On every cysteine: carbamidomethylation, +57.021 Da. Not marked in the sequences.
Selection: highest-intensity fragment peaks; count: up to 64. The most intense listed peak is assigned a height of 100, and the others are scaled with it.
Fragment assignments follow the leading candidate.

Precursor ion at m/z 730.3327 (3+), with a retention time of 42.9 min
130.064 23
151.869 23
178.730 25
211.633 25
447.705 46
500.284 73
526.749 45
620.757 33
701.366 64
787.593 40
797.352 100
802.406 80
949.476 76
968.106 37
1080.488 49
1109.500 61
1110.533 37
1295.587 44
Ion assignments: {"y4": 500.284, "y6 +SN": 701.366, "y7 +T": 802.406, "y8 +F": 949.476, "y9 +C": 1109.500, "y10 +W": 1295.587, "b8": 797.352, "b9++ +P": 447.705, "b10 +W": 1080.488, "b11++ +C": 620.757}
Interpretation: NPRGEEGGPWCFTSNPEVR
Probability correct: 0.90
Alternatives: n/a
Chemical formula: C93H137N29O31S; Intensity explained: 71%; Taxon: Homo sapiens; Measured neutral mass: 2187.976 Da; Order not shown by the fragments: N1-G8, S14-N15, P16-R19

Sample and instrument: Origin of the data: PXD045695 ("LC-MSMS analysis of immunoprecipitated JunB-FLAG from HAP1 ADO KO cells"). The material is from Homo sapiens. Conditions of this sample: strain: HAP1; material: cells; genotype: ADO knockout, transfected with JUNB-FLAG plasmid; health: chronic myelogenous leukemia derived cell line; treatment: non-targeting control siRNA; dose: 25 nM siRNA; medium: IMDM; extract: JUNB-FLAG immunoprecipitation (Flag-Trap), Arg-C digest. Acquired on Orbitrap Eclipse with HCD.